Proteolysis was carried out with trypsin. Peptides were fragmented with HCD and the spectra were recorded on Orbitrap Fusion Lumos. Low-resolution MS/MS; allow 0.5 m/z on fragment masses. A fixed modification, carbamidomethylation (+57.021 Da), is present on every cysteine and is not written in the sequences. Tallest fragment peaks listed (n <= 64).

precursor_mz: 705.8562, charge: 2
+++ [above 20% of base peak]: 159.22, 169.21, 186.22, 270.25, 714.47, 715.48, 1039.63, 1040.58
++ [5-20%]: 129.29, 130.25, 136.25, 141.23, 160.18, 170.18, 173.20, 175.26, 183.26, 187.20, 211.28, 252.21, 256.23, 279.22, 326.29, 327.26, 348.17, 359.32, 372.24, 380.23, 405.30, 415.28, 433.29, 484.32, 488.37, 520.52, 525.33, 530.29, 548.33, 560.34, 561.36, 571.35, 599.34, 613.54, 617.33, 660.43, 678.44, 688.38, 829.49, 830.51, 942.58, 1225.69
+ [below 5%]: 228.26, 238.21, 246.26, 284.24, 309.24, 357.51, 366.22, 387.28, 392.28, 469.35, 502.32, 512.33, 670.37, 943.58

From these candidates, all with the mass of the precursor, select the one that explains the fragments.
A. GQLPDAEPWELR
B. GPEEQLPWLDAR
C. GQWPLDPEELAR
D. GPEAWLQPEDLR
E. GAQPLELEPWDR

C, which is GQWPLDPEELAR.

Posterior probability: 0.99
Ions assigned: 159.22 = imm W, 169.21 = b2-NH3, 175.26 = y1, 186.22 = b2, 228.26 = y2-H2O, 246.26 = y2, 359.32 = y3, 372.24 = b3, 415.28 = y7++, 469.35 = b4, 488.37 = y4, 520.52 = y9++, 599.34 = y5-H2O, 613.54 = y10++, 617.33 = y5, 714.47 = y6, 715.48 = y6 13C, 829.49 = y7, 830.51 = y7 13C, 942.58 = y8, 943.58 = y8 13C, 1039.63 = y9, 1040.58 = y9 13C, 1225.69 = y10